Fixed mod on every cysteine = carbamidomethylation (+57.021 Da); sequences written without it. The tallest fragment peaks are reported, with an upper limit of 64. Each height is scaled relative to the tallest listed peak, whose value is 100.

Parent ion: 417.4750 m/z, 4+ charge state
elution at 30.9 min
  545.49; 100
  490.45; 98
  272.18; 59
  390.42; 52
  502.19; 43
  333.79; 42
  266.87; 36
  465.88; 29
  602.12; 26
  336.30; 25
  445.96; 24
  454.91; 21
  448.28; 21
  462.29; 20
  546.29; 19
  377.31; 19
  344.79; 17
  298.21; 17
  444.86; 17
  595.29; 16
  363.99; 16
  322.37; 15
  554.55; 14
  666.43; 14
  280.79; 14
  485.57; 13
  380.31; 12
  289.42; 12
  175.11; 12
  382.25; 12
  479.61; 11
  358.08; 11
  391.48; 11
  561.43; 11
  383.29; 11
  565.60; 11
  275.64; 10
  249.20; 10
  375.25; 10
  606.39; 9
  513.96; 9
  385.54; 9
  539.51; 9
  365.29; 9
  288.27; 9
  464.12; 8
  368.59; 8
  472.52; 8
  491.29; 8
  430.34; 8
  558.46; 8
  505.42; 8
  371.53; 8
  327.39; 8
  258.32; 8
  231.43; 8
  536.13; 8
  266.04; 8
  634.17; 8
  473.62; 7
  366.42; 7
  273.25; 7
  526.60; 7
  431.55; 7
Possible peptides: unassigned

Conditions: Species listed for the study: Mus musculus and Rattus norvegicus. Conditions of this sample: material: brain membrane fraction; treatment: affinity purification with anti-TAFA1; method: Orbitrap Elite, CID top10. Peptides were generated by digestion with trypsin. The data were collected using CID fragmentation. MS2 resolution: low (0.5 m/z tolerance).